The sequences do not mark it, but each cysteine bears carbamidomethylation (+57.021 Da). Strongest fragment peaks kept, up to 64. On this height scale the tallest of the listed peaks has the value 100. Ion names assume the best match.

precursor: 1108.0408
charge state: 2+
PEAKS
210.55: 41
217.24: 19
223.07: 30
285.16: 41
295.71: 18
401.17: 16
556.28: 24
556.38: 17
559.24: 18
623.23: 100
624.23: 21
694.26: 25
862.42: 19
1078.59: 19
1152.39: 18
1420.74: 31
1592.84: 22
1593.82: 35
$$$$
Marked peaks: 223.07: y2 +M[Oxidation]G, 623.23: y6, 694.26: y7 +A, 285.16: b3 +NAV, 1078.59: b10, 1420.74: b14, 1592.84: b16 +TA, 401.17: int(PSSE)
Ranking:
  NAVLGIYPHLADGVTAPSSEM[Oxidation]G (good)
Modified residues: oxidation on M21; Chemical formula: C96H151N25O33S; Cleavages seen: 6 of 21; Protein match: Bicarbonate transporter BicA (bicA, Q14SY0); Observed mass: 2214.067 Da; Stretches of unproven order: N1-V3, L4-L10, A11-V14, P17-E20, M21-G22

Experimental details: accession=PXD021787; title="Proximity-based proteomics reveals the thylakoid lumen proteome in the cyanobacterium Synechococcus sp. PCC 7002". The study covers Synechococcus sp. and Picosynechococcus sp. PCC 7002. Sample conditions: strain: PCC 7002; material: cells; medium: A+ medium, 37 °C, continuous light; treatment: biotin-phenol 2.5 mM 30 min then H2O2 10 mM 1 min (APEX2 labelling); extract: streptavidin enrichment of biotinylated proteins, on-bead trypsin digest. Enzyme: trypsin. The instrument was Q Exactive HF-X. Note that fragments of known charge are reported as if singly charged.